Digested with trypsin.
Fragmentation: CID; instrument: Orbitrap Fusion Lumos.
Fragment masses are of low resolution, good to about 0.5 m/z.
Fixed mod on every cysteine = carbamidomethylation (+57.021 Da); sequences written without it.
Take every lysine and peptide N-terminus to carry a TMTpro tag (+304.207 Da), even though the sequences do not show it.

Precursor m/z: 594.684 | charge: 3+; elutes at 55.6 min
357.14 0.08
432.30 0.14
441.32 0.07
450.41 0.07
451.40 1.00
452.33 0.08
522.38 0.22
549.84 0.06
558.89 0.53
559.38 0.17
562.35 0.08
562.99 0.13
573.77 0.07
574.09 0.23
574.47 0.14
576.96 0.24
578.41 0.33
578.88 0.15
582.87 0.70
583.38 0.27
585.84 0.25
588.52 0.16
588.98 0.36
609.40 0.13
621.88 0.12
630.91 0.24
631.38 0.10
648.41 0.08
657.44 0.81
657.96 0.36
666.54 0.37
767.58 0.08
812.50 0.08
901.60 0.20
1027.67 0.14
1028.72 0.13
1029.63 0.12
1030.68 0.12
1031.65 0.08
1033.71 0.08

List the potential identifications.
GQIAGGINTGSAK
Match confidence: 99%

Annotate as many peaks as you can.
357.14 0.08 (unknown)
432.30 0.14 (y6-H2O²⁺)
441.32 0.07 (y6²⁺)
450.41 0.07 (unknown)
451.40 1.00 (y1)
452.33 0.08 (y1 isotope)
522.38 0.22 (y2)
549.84 0.06 (b9-H2O²⁺)
558.89 0.53 (b9²⁺)
559.38 0.17 (unknown)
562.35 0.08 (unknown)
562.99 0.13 (unknown)
573.77 0.07 (unknown)
574.09 0.23 (unknown)
574.47 0.14 (unknown)
576.96 0.24 (unknown)
578.41 0.33 (b10-H2O²⁺)
578.88 0.15 (unknown)
582.87 0.70 (unknown)
583.38 0.27 (unknown)
585.84 0.25 (unknown)
588.52 0.16 (unknown)
588.98 0.36 (precursor-H2O³⁺)
609.40 0.13 (y3)
621.88 0.12 (b11-H2O²⁺)
630.91 0.24 (b11²⁺)
631.38 0.10 (unknown)
648.41 0.08 (y4-H2O)
657.44 0.81 (b12-H2O²⁺ or b4-NH3)
657.96 0.36 (unknown)
666.54 0.37 (y4 or b12²⁺)
767.58 0.08 (y5)
812.50 0.08 (unknown)
901.60 0.20 (b7)
1027.67 0.14 (unknown)
1028.72 0.13 (unknown)
1029.63 0.12 (unknown)
1030.68 0.12 (unknown)
1031.65 0.08 (unknown)
1033.71 0.08 (y8-H2O)